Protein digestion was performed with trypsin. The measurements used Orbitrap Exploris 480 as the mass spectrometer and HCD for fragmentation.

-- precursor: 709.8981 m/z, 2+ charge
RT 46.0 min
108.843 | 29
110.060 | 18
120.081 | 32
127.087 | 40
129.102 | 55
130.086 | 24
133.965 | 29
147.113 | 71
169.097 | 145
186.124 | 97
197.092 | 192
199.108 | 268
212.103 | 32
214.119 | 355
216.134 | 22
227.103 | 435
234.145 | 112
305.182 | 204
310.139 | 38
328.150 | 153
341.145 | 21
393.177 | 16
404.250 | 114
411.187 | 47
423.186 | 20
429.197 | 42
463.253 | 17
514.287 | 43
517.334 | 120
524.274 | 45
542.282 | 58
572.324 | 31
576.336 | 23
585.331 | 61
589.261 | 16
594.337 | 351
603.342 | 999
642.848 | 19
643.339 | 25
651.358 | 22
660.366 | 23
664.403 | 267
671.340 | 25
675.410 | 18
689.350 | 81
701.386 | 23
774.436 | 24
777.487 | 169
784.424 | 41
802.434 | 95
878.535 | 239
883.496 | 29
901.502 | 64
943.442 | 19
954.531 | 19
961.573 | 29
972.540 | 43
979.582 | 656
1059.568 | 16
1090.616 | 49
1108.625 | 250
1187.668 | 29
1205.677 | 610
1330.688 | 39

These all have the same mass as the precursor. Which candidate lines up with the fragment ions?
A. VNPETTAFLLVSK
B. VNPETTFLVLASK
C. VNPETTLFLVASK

Answer: C
Counting the matched b and y ions gives 10 for A, 12 for B and 14 for C.

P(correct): 0.99
Peak identities:
120.081,F immonium
129.102,y1-H2O
130.086,y1-NH3
147.113,y1
186.124,a2
197.092,b2-NH3
199.108,internal-PE-CO
212.103,internal-NP
214.119,b2
216.134,y2-H2O
227.103,internal-PE
234.145,y2
305.182,y3
310.139,internal-PET-H2O
328.150,internal-PET
341.145,internal-NPE
404.250,y4
423.186,b4-NH3
429.197,internal-PETT
463.253,internal-TTLF
517.334,y5
542.282,internal-PETTL
594.337,y11-H2O++
603.342,y11++
651.358,y12-H2O++
660.366,y12++
664.403,y6
689.350,internal-PETTLF
701.386,precursor-NH3++
777.487,y7
878.535,y8
961.573,y9-H2O
979.582,y9
1090.616,y10-H2O
1108.625,y10
1187.668,y11-H2O
1205.677,y11